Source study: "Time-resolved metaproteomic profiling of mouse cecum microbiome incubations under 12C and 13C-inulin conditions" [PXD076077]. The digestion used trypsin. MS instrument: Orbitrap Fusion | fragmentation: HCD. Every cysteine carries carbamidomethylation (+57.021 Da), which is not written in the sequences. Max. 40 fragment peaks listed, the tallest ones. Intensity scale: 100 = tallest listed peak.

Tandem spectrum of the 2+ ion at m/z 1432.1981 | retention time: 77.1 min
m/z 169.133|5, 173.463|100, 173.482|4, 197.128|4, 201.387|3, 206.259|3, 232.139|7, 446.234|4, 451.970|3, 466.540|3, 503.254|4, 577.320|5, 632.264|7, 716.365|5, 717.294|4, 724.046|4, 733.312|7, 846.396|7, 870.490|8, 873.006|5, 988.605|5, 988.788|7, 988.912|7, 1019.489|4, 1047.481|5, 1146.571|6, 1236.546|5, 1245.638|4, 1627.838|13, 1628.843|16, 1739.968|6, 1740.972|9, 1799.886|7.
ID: TPEYNQIFAGDPVWVTESIGGVGVDGR
Confidence: 0.90
Calculated monoisotopic mass: 2862.3824 Da; Neutral mass: 2862.382 Da; Residues whose order the peaks leave open: T1-Q6, F8-A9, G10-D11, P12-W14, T16-I19, G20-V22, V24-D25, G26-R27
Peaks accounted for: y2 (232.139) | y4 (446.234) | y5 (503.254) | int PEYNQ (632.264) | y8 (716.365) | b6 (733.312) | b7 (846.396) | b9-17 (1047.481) | y12 (1146.571) | b11 (1236.546) | y13 (1245.638) | y16 (1627.838) | y16+i (1628.843) | y18 (1799.886)